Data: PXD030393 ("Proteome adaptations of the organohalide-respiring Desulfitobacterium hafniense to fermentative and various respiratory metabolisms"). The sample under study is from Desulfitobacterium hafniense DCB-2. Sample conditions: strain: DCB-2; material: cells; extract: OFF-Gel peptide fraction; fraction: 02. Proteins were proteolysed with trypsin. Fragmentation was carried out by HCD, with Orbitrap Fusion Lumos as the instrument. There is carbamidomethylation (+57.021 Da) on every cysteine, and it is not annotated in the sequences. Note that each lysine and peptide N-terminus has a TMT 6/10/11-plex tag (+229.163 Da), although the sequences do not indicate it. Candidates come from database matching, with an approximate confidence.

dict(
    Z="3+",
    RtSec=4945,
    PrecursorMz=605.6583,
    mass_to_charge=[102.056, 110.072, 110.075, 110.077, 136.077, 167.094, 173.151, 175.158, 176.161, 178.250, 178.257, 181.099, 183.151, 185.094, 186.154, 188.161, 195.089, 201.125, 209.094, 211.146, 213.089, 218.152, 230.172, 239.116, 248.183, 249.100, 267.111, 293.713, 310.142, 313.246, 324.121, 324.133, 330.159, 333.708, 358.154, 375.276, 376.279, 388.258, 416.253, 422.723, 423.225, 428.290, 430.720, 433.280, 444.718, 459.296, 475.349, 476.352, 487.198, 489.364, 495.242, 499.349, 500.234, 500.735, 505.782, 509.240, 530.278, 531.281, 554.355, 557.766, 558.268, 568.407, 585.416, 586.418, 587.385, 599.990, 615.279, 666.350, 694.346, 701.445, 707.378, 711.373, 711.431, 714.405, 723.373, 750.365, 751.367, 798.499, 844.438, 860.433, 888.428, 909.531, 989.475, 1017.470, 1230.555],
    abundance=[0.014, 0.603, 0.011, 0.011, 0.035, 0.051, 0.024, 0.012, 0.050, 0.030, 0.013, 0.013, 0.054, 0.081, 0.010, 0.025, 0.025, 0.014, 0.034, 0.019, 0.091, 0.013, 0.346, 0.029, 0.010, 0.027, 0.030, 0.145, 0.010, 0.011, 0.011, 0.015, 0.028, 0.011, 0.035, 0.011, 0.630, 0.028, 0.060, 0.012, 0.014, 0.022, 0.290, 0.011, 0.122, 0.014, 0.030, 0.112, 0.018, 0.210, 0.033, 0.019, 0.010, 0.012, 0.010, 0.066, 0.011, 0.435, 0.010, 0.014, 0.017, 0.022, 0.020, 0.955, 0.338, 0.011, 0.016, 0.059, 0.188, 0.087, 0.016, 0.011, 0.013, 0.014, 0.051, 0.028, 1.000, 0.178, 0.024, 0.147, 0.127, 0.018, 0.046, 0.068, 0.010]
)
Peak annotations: 751.367 = b4 | 586.418 = y3 | 376.279 = y1 | 110.072 = imm H | 531.281 = b2 | 230.172 = intact tag | 489.364 = y2 | 694.346 = b3 | 798.499 = y5 | 860.433 = a5 | 293.713 = y3++ | 888.428 = b5 | 444.718 = b5++ | 213.089 = internal-PD | 701.445 = y4 | 185.094 = internal-PD-CO | 1017.470 = b6 | 509.240 = b6++ | 416.253 = b1 | 666.350 = a3 | 183.151 = internal-PL-CO | 723.373 = a4 | 167.094 = internal-GH-CO | 989.475 = a6 | 136.077 = imm Y | 358.154 = internal-YGH | 267.111 = internal-HE | 239.116 = internal-HE-CO | 388.258 = a1 | 249.100 = internal-HE-H2O | 195.089 = internal-GH | 568.407 = y3-H2O | 211.146 = internal-PL | 909.531 = y6-H2O | 487.198 = internal-YGHE | 558.268 = b7++ isotope | 615.279 = b8++ | 324.133 = internal-GHE | 102.056 = imm E | 423.225 = internal-PDPL | 557.766 = b7++ | 500.735 = b6-H2O++ isotope | 599.990 = p-NH3+++ | 500.234 = b6-H2O++ | 310.142 = internal-PDP
Interpretation: WDYGHEPDPLK (secure)
Mass error: +6.9 ppm
Bonds covered: 10 of 10
Protein: Formate dehydrogenase, alpha subunit (Dhaf_4271, B8FUK6)
Position in protein: 663-673
Taxon: Desulfitobacterium hafniense
Order taken from the database: none